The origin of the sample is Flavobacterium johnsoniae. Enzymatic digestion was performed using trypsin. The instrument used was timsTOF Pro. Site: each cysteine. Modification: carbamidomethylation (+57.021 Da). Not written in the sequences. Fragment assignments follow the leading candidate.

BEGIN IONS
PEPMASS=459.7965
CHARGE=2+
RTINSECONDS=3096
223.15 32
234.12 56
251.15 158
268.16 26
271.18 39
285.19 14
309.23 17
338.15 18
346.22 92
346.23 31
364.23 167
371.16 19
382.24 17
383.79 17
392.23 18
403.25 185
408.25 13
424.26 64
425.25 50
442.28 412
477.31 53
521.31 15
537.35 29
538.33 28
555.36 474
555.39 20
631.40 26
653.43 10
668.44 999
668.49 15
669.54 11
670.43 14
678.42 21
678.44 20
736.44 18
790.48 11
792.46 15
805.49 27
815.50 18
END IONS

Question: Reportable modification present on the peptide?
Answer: No reportable modification.

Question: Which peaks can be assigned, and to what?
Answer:
442.28 y4
555.36 y5
668.44 y6
805.49 y7
403.25 y7 2+
251.15 b2
364.23 b3
477.31 b4
271.18 y2-NH3
424.26 y4-H2O
425.25 y4-NH3
538.33 y5-NH3
346.22 b3-H2O
223.15 a2
268.16 int LPG

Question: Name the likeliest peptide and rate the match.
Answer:
1) LHILPGLR [very high, 99%]